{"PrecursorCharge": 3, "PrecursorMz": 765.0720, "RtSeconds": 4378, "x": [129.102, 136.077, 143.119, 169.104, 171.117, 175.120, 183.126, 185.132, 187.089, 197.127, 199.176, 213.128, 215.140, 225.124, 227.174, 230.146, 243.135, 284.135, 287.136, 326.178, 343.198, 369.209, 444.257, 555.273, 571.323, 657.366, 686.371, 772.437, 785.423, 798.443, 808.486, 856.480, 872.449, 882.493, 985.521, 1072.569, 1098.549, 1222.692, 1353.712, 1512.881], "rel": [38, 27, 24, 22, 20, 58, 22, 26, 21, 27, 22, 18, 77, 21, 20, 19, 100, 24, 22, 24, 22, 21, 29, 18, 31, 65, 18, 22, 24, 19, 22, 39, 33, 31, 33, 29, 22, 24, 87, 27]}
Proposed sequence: ELLIAVGEDPDREGLLETPAR (probable, 90%)
Modifications: none
Precursor mass error: -0.9 ppm
Explained intensity: 43%
Cleavages seen: 8 of 20
Protein: GTP cyclohydrolase 1 (folE, Q8NM84)
Fragment ions:
243.135: b2
1353.712: y12
215.140: a2
175.120: y1
856.480: y8
985.521: y9
571.323: y10++
444.257: y4
326.178: y3-NH3
225.124: b2-H2O
227.174: internal-LL
686.371: y6

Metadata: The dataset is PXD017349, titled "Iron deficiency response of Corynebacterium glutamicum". Sample: Corynebacterium glutamicum ATCC 13032. Sample conditions: strain: ATCC 13032; genotype: wild type; material: cells; medium: glucose minimal medium; time: late exponential phase; treatment: regular iron; dose: 36 µM iron. The digesting enzyme was trypsin. Mass spectrometer: TripleTOF 6600.